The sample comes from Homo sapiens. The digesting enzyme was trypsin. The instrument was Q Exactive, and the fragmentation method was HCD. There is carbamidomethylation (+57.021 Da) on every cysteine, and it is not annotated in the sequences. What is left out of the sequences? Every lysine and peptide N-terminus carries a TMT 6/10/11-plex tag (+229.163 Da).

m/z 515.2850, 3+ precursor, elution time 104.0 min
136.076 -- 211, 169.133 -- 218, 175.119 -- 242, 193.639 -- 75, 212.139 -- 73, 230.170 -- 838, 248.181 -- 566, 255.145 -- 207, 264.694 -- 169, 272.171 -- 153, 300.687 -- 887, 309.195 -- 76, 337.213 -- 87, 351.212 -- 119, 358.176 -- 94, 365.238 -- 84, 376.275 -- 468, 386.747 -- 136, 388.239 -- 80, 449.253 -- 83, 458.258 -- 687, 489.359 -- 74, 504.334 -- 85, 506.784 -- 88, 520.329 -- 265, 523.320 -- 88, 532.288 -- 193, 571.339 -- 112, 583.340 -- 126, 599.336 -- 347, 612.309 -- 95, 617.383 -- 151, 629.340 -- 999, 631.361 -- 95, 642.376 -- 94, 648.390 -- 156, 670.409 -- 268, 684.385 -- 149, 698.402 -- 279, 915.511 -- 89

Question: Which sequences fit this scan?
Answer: RVDTVDPPYPR
Reliability: high

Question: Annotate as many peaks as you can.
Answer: imm. Y at 136.08 | y1 at 175.12 | b1++ at 193.64 | intact tag at 230.17 | y2-NH3 at 255.15 | y2 at 272.17 | b3++ at 300.69 | b4++ at 351.21 | internal PPY at 358.18 | b6-H2O++ at 449.25 | b6++ at 458.26 | b7++ at 506.78 | y4 at 532.29 | b3-NH3 at 583.34 | y5-NH3 at 612.31 | y5 at 629.34 | b4-NH3 at 684.39 | b6 at 915.51

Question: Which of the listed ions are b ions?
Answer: b1, b3, b4, b6 and b7.

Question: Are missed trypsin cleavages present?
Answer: 1 skipped, after R1.